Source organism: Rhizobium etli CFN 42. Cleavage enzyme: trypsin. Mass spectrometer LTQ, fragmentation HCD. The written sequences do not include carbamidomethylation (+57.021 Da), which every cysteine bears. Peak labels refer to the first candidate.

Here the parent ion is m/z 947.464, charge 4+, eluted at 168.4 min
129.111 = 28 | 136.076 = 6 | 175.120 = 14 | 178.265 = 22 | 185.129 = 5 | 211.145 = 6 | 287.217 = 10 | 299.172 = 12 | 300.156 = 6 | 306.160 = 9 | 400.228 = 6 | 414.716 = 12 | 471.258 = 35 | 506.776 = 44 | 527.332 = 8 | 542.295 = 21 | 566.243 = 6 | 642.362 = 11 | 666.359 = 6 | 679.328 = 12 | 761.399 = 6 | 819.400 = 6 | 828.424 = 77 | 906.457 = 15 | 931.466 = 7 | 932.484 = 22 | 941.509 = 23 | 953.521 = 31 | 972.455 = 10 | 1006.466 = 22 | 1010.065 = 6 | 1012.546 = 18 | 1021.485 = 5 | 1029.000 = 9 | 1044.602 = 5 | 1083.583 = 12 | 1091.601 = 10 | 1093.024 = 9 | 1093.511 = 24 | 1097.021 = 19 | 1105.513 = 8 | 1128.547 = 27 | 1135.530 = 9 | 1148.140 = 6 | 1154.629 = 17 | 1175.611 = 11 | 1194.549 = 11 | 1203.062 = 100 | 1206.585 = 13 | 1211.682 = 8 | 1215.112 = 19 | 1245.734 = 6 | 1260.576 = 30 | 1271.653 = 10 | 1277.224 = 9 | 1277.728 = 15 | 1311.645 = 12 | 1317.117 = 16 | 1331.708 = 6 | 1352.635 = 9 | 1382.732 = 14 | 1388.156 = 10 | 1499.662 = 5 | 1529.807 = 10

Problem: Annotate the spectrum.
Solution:
175.120,y1
185.129,internal AI
300.156,internal AID
306.160,y2
414.716,b8++
471.258,b9++
506.776,b10++
527.332,b5
542.295,b11++
566.243,y4
642.362,b6
679.328,y5
828.424,b8
906.457,y7
931.466,y15++
941.509,b9
1012.546,b10
1021.485,y8
1083.583,b11
1097.021,y18++
1135.530,y9
1154.629,b12
1194.549,y20-NH3++
1203.062,y20++
1260.576,y21++
1317.117,y22++
1352.635,y23++
1382.732,b14
1388.156,y24++

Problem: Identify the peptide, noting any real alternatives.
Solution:
#1 RVSAIDADLAAALDPDSEDRVTQLENDQVLMEMR, probability 99%
Likely also present: FGIADVTAHYHVPLLLSPYGYSTYR, charge 3, m/z 947.49; its peaks: y8 1006.466, y10 1206.585, b12 1311.645, y13 1529.807